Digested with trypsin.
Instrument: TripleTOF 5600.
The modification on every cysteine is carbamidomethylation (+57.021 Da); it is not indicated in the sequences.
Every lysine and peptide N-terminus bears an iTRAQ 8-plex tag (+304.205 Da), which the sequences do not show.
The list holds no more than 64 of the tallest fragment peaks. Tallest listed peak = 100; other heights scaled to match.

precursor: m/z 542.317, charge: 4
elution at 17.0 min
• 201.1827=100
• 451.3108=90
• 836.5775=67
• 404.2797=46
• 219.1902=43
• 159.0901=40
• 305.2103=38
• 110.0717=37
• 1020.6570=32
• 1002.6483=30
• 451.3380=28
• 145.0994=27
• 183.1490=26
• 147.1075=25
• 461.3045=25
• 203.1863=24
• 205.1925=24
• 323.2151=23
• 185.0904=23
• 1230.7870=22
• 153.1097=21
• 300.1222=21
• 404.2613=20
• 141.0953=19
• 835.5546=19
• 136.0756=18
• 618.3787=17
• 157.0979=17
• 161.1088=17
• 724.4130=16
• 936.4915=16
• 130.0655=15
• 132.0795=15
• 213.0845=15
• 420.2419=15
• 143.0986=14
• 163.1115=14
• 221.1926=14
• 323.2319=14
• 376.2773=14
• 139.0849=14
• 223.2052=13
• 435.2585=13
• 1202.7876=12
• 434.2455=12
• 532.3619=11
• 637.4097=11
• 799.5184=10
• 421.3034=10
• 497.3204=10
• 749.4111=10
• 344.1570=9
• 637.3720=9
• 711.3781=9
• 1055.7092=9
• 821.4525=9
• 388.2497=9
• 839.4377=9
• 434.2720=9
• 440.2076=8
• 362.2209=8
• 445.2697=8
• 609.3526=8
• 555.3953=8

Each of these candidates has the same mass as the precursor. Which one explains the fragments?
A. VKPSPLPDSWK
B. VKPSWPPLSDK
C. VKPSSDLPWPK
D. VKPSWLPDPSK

A fits best. Matched fragment ions of the b and y series: 7 for A, 4 for B, 4 for C and 4 for D.

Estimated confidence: near certain
Peak assignments: 451.3108 -> y1 | 836.5775 -> b2 | 404.2797 -> b1 | 159.0901 -> immonium W | 305.2103 -> cleaved tag | 1020.6570 -> b4 | 1002.6483 -> b4-H2O | 1230.7870 -> b6 | 724.4130 -> y3 | 936.4915 -> y5 | 376.2773 -> a1 | 637.4097 -> y2 | 821.4525 -> y4-H2O | 839.4377 -> y4